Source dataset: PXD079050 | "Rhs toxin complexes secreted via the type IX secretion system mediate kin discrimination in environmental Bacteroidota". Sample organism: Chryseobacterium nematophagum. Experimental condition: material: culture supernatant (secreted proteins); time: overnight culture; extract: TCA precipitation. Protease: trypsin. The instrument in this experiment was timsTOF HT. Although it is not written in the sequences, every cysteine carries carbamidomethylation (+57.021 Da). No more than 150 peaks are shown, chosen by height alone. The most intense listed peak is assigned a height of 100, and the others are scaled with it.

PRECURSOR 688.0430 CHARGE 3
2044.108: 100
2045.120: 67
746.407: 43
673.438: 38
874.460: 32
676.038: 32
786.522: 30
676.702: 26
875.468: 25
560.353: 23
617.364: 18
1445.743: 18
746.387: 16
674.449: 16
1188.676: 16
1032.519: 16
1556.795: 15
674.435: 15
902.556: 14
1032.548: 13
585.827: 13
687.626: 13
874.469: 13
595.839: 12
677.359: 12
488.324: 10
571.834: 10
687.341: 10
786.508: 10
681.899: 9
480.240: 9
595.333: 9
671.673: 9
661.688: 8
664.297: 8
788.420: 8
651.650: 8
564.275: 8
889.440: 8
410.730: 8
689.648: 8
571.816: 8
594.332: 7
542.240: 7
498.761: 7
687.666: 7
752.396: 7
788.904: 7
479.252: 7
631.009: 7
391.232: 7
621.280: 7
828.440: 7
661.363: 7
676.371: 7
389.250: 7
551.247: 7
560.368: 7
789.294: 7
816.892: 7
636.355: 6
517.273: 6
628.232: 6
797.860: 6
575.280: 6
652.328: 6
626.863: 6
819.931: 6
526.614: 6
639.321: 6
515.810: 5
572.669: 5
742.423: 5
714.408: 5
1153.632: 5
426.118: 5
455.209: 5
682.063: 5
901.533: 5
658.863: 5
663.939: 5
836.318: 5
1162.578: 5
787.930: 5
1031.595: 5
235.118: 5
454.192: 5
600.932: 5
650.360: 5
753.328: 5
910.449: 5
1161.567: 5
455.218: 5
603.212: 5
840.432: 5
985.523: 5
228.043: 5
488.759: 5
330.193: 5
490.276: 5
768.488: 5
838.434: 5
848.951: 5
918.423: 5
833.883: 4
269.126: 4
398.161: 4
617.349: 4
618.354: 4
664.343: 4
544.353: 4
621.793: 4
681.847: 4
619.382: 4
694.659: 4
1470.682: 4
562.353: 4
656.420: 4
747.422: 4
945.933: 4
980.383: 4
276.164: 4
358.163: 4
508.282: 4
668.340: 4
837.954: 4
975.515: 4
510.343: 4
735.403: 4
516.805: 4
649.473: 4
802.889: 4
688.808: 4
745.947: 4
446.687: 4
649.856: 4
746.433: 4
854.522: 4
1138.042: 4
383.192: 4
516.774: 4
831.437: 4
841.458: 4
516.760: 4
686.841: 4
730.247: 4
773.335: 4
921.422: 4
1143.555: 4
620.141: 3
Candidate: HPIVLIIDEGTQEEVITR
Estimated confidence: 0.99
Formula: C91H152N24O30
Mass error: -1.7 ppm
Cleavages seen: 13 of 17
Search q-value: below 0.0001
Order not shown by the fragments: H1-P2, I3-L5, T17-R18
Peak annotations:
276.164 → y2+
389.250 → y3+
488.324 → y4+
617.364 → y5+
746.407 → y6+
874.460 → y7+
975.515 → y8+
1032.519 → y9+
516.774 → y9++
1161.567 → y10+
235.118 → b2+
560.353 → b5+
673.438 → b6+
786.522 → b7+
901.533 → b8+
515.810 → b9++
1188.676 → b11+
658.863 → b12++
1445.743 → b13+
479.252 → y8-H2O++
1143.555 → y10-H2O+
848.951 → y15-H2O++
330.193 → b3-H2O+
585.827 → b11-H2O++
649.856 → b12-H2O++
650.360 → b12-NH3++
1556.795 → b14-H2O+
828.440 → b15-H2O++
358.163 → int(IDE)
674.435 → b6+ iso1
875.468 → y7+ iso1
1162.578 → y10+ iso1